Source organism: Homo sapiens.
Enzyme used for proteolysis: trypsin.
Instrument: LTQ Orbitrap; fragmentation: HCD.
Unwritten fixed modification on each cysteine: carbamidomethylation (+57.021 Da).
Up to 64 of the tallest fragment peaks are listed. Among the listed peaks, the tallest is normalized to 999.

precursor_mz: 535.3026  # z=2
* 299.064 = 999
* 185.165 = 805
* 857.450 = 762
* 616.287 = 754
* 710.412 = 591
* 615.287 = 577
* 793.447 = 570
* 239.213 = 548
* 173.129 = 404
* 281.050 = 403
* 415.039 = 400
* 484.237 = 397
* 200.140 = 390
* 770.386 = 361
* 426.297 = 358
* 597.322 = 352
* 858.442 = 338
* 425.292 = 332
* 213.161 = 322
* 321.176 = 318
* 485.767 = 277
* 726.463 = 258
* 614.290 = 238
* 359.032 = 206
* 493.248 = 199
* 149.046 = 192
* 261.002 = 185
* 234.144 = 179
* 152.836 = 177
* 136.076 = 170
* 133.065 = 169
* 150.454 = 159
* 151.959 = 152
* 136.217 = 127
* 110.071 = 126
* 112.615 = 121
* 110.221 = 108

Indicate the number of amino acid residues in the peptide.
9 residues in total.

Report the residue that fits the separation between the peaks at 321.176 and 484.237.
Gap: 163.061 | Match: tyrosine (Y) | Residue mass: 163.063

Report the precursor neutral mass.
From (m/z − 1.00728) × 2 we get 1068.591 Da.

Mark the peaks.
234.144	y2 +SK
321.176	y3 +S
484.237	y4 +Y
597.322	y5 +L
710.412	y6 +L
857.450	y7 +M[+15.9949]
485.767	y8²⁺ +L
213.161	b2 +VL
793.447	y7-CH4SO
185.165	a2
136.076	immonium Y

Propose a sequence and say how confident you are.
VLM[+15.9949]LLYSSK (prob. 0.99)

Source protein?
Mediator of RNA polymerase II transcription subunit 25 (MED25, Q71SY5), residues 510 to 518; the same sequence is also encoded elsewhere (other genes: 1).